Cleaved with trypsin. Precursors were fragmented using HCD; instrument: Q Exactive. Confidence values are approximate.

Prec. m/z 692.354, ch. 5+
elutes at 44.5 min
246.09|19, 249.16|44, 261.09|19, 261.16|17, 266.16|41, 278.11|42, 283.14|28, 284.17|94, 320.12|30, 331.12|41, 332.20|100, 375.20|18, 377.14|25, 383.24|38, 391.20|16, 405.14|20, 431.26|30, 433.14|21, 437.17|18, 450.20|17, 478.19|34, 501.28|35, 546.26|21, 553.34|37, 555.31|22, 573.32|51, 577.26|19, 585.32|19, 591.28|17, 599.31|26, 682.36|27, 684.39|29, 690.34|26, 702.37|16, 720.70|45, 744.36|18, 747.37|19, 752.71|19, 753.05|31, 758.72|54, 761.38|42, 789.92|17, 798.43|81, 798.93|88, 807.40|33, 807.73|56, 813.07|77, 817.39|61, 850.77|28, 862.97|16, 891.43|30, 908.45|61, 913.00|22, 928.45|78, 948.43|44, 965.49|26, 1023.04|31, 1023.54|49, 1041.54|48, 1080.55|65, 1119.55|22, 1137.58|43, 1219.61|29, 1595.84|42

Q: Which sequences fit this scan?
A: AFIVTDNFLYNN[Deamidated]GYTKPITDKLDEMGIVHK
P(correct): 0.95

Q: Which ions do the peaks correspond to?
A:
int FI	261.16
y2-H2O	266.16
int YN	278.11
y2	284.17
int TDN	331.12
b3	332.20
int NFL	375.20
int DNF	377.14
y3	383.24
int LYN	391.20
b4	431.26
int DEMG	433.14
int N[Deamidated]GYT	437.17
int TDNF	478.19
y5	553.34
int PITDK	555.31
y10++	585.32
y18+++	682.36
y19+++	720.70
b7-NH3	744.36
y20+++	758.72
b7	761.38
y14++	798.43
y14++ iso1	798.93
y21+++	813.07
y22+++	850.77
b8-NH3	891.43
b8	908.45
y16++	913.00
y8	928.45
y18++	1023.04
y18++ iso1	1023.54
y9	1041.54
y19++	1080.55
y20++	1137.58
y14	1595.84